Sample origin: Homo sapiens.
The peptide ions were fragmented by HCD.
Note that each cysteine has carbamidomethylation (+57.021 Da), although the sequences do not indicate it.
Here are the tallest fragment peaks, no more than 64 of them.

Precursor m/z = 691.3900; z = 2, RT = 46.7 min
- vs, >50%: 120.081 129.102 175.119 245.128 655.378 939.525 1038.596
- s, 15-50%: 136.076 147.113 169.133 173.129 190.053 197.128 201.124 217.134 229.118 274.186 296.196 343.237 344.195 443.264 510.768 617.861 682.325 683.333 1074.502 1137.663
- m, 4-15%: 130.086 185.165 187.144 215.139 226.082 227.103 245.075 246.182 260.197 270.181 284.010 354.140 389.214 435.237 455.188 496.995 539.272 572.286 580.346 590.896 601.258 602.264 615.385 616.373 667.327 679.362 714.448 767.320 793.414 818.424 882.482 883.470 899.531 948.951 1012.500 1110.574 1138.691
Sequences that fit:
1. FPVVGNLPSQPVK	strong
Calculated mass: 1380.7765 Da | Precursor mass error: -8.0 ppm | Matched intensity: 53% | Species: Homo sapiens | Order taken from the database: G5-L7, P8-Q10
Matched peaks:
120.081: immonium F
129.102: y1-H2O
130.086: y1-NH3
147.113: y1
169.133: PV-CO internal
197.128: PV internal
217.134: a2
245.128: b2
246.182: y2
296.196: PVV internal
343.237: y3
344.195: b3
443.264: b4
580.346: PVVGNL internal
617.861: y12²⁺
655.378: y6
939.525: y9
1038.596: y10
1137.663: y11